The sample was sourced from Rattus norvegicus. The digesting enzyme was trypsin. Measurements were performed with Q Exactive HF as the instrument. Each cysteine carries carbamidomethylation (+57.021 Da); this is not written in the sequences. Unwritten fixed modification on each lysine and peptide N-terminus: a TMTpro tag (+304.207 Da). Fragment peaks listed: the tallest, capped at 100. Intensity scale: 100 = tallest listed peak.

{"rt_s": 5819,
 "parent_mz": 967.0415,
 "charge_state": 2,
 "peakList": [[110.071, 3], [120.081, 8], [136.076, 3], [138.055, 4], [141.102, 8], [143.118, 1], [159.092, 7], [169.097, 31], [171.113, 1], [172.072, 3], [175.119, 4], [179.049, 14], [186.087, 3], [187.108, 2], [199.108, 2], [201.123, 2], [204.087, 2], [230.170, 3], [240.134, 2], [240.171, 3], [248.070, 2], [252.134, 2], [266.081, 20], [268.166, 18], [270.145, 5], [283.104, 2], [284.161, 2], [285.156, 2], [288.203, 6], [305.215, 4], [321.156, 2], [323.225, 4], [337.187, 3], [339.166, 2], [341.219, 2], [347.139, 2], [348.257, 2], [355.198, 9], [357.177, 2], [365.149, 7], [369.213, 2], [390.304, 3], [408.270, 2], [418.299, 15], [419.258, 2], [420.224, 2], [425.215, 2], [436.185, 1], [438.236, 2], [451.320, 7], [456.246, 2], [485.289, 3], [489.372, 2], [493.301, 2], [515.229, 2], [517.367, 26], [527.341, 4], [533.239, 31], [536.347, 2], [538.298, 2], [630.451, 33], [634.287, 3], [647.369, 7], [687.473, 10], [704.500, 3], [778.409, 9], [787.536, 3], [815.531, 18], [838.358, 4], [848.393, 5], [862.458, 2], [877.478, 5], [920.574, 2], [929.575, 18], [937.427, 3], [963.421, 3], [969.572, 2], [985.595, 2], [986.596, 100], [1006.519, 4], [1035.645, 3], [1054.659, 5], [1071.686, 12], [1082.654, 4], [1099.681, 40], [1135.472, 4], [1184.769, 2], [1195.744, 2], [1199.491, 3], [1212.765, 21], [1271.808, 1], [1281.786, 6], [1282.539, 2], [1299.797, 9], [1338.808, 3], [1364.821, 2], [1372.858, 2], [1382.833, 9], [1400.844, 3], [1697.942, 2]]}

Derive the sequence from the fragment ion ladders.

From precursor m/z 967.0415 and charge 2+, the neutral mass comes to 1932.068 Da.

y series, read from the C-terminus, beginning at water plus a proton (19.018):
y1 179.049: +160.031 = C(+57.02)
y2 266.081: +87.032 = S
y3 365.149: +99.068 = V
y4 436.185: +71.036 = A
y5 533.239: +97.054 = P
y6 634.287: +101.048 = T
Gap between the last y ion and the whole peptide (MH+): 1298.79 = residues left unassigned

b ladder from the N-terminus, baseline proton = 1.007:
b1 418.299: +417.292 = L/I with the terminal +304.21
b2 517.367: +99.068 = V
b3 630.451: +113.084 = L/I
b4 687.473: +57.022 = G
b5 815.531: +128.058 = Q
b6 929.575: +114.044 = N
b7 986.596: +57.021 = G
b8 1099.681: +113.085 = L/I
b9 1212.765: +113.084 = L/I
b10 1299.797: +87.032 = S
b11 1400.844: +101.047 = T

So the match is LVIGQNGILSTPAVSC, and its mass works out to 1932.067 Da. The masses do not tell L from I, so that choice is not read from the ladders.

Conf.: 0.99
Ions assigned:
141.10 → int. PA-CO
143.12 → int. IG-CO
169.10 → int. PA
171.11 → int. IG
172.07 → int. NG
179.05 → y1+
186.09 → int. GQ
187.11 → int. VS
199.11 → int. TP
201.12 → int. LS
248.07 → y2-H2O+
252.13 → int. TPA-H2O
266.08 → y2+
268.17 → int. PAV
270.15 → int. TPA
285.16 → int. NGI
305.22 → intact tag
347.14 → y3-H2O+
355.20 → int. PAVS
357.18 → int. STPA
365.15 → y3+
369.21 → int. TPAV
390.30 → a1+
418.30 → b1+
436.19 → y4+
489.37 → a2+
515.23 → y5-H2O+
517.37 → b2+
533.24 → y5+
630.45 → b3+
634.29 → y6+
687.47 → b4+
787.54 → a5+
815.53 → b5+
929.58 → b6+
969.57 → b7-NH3+
986.60 → b7+
1071.69 → a8+
1082.65 → b8-NH3+
1099.68 → b8+
1184.77 → a9+
1195.74 → b9-NH3+
1212.77 → b9+
1271.81 → a10+
1281.79 → b10-H2O+
1299.80 → b10+
1372.86 → a11+
1382.83 → b11-H2O+
1400.84 → b11+